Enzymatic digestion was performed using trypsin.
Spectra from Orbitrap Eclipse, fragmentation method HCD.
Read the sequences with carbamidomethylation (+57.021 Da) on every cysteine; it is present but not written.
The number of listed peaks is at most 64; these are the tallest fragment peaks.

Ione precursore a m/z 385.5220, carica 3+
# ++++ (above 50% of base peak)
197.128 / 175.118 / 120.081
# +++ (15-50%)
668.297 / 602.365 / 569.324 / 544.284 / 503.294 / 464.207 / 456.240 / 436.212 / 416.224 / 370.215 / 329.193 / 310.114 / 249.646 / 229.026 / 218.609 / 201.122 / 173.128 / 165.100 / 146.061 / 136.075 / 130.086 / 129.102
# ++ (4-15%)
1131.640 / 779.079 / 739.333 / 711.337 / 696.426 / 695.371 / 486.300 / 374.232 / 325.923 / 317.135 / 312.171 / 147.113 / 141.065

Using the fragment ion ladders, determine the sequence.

The precursor at m/z 385.5220, charge 3+, has a neutral mass of 1153.544 Da.

From a start of water plus a proton (19.018), the y ions read from the C-terminal end:
y1 175.118: +156.100 = R
y3 329.193: +154.075 = a mass that would fit G + P
y4 416.224: +87.031 = S
y? 544.284: +128.060 = a mass that would fit Q, or A + G
Mass difference, last y ion to MH+: 610.27 = a gap (residues unknown)

b series, read from the N-terminus, starting from a proton (1.007):
b2 317.135: +316.128 = a mass that would fit C(+57.02) + R
b3 464.207: +147.072 = F
b5 668.297: +204.090 = a mass that would fit F + G
b6 739.333: +71.036 = A

Joining the ladders at b 464.207 and y 544.284: 147.07 = F
Joining the ladders at b 668.297 and y 544.284: 57.02 = G

Sequence with mass gaps: (316.128 Da)FFGAS(154.075 Da)R.

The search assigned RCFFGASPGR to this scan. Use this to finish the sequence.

316.128 = RC[+57.0215] (calculated 316.132)
154.075 = PG (calculated 154.074)
Its calculated mass is 1153.545 Da, and the precursor gives 1153.544.

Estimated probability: 99%
Peak annotations: 120.081 [immonium F] | 165.100 [y3²⁺] | 175.118 [y1] | 317.135 [b2] | 329.193 [y3] | 416.224 [y4] | 436.212 [a3] | 464.207 [b3] | 544.284 [y6] | 668.297 [b5] | 711.337 [a6] | 739.333 [b6]